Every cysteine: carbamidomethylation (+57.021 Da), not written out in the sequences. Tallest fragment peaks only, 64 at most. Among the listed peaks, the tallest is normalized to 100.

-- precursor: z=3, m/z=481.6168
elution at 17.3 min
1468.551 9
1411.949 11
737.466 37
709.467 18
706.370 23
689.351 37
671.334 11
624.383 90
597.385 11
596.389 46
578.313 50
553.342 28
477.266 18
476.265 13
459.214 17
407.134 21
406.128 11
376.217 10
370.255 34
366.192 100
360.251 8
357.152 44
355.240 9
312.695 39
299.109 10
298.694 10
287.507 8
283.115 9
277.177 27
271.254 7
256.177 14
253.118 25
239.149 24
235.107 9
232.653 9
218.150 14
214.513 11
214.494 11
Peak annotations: y2 at 218.150, y4 at 376.217, y5 at 477.266, y6 at 578.313, y7 at 706.370, b2 at 256.177, b4 at 553.342, b4^2+ at 277.177, b5 at 624.383, b5^2+ at 312.695, b6 at 737.466, y7-NH3 at 689.351, b2-NH3 at 239.149, a5 at 596.389, a6 at 709.467
Proposed peptide: VRPK(+72.02)ALQTTGTAK
Posterior probability: 0.75
Next best: anything else [0.25]
Neutral mass: 1441.829 Da

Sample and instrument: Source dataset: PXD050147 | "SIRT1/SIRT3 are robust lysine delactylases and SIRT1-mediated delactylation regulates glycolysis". Taxon: Homo sapiens. The sample: strain: HepG2; material: cells; health: hepatoblastoma; genotype: SIRT1 knockout; extract: lysine lactylation peptide enrichment (pan anti-Kla). Digestion protease: trypsin. Acquired on Q Exactive HF with HCD.